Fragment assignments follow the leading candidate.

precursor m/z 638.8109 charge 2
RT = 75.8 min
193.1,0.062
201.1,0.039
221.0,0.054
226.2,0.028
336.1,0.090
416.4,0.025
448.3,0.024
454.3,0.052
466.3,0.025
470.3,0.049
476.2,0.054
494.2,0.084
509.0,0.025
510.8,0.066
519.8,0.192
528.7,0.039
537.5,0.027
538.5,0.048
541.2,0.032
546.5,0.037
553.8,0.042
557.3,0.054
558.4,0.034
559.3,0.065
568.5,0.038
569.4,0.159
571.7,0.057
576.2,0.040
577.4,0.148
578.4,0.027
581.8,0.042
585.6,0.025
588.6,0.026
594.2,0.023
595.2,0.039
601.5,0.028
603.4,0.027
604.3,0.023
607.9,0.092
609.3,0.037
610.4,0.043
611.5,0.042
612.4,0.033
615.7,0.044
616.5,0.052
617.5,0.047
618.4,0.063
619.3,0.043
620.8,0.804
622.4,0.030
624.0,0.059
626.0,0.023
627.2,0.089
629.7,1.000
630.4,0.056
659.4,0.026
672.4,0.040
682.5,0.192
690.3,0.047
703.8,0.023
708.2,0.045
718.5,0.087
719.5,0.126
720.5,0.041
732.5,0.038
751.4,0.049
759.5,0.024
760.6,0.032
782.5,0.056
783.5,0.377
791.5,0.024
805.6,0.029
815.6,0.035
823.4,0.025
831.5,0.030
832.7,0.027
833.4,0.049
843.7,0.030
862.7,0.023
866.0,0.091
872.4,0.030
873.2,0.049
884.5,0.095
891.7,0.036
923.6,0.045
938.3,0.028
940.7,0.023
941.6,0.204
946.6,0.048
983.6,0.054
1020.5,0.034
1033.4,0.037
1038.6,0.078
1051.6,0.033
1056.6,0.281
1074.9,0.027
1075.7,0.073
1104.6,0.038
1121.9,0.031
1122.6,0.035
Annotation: 226.2 y2 +AK[Label:13C(6)15N(2)], 454.3 y4 +DI, 569.4 y5 +D, 682.5 y6 +L, 783.5 y7 +T, 884.5 y8 +T, 941.6 y9 +G, 1056.6 y10 +D, 221.0 b2 +GY, 336.1 b3 +D, 494.2 b5 +GT, 595.2 b6 +T, 823.4 b8 +LD, 938.3 b9 +D, 1051.6 b10 +I, 1122.6 b11 +A, 923.6 y9-H2O, 1038.6 y10-H2O, 519.8 y10-H2O 2+, 476.2 b5-H2O, 1104.6 b11-H2O, 193.1 a2, 466.3 a5, 629.7 precursor-H2O 2+
Ranking:
  GYDGTTLDDIAK[Label:13C(6)15N(2)]	confident, 99%
Chemical formula: C48[13C]6H85N11[15N]2O22 | Calculated mass: 1275.6074 Da | Intensity explained: 44% | Bond coverage: 10 of 11 | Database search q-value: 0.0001 | Source protein: Biofilm operon icaADBC HTH-type negative transcriptional regulator IcaR (icaR, A6QKF4) | Organism: Staphylococcus aureus

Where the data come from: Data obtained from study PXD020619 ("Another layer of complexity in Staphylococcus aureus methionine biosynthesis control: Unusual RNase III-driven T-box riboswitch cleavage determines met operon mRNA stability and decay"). The sample is from Staphylococcus aureus subsp. aureus str. Newman. Enzyme: trypsin. Ion dissociation was performed by CID. The fragment scans are low resolution (about ±0.5 m/z).